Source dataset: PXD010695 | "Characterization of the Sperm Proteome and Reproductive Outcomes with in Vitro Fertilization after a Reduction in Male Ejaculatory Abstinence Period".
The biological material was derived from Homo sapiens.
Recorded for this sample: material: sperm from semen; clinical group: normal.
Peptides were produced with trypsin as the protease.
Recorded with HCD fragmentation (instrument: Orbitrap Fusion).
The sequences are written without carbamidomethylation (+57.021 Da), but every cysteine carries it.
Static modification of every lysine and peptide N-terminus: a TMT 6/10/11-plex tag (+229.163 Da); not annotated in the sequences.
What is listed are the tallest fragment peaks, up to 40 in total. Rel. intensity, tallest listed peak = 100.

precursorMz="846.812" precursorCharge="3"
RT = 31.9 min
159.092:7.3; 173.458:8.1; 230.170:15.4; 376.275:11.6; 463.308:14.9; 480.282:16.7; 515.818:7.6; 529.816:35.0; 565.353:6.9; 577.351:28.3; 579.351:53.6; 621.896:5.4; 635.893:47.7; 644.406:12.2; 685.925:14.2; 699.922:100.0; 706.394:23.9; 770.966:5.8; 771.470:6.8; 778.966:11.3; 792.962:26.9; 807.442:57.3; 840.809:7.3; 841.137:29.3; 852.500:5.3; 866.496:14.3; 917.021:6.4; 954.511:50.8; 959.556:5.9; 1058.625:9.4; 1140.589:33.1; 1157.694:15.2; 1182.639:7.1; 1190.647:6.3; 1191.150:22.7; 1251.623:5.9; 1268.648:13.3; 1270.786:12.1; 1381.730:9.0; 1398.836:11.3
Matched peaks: 159.09 (immonium W), 230.17 (whole tag), 376.28 (y(1)), 463.31 (y(2)), 480.28 (b(4)^2), 529.82 (b(5)^2), 577.35 (y(3)), 579.35 (b(6)^2), 635.89 (b(7)^2), 699.92 (b(8)^2), 706.39 (y(4)), 792.96 (b(9)^2), 807.44 (y(5)), 840.81 (precursor-H2O^3), 841.14 (precursor-NH3^3), 866.50 (b(10)^2), 917.02 (b(11)^2), 954.51 (y(6)), 959.56 (b(4)), 1058.63 (b(5)), 1140.59 (y(7)), 1157.69 (b(6)), 1251.62 (y(8)-NH3), 1268.65 (y(8)), 1270.79 (b(7)), 1381.73 (y(9)), 1398.84 (b(8))
Plausible peptides: {"ENKEVVLQWFTENSK": 0.99}
Mods: only the fixed ones; Molecular formula: C107[13C]12H187N24[15N]3O33; Monoisotopic mass: 2537.4098 Da; Explained intensity: 85%; Cleavages seen: 11 of 14; Measured neutral mass: 2537.414 Da; Order taken from the database: E1-E4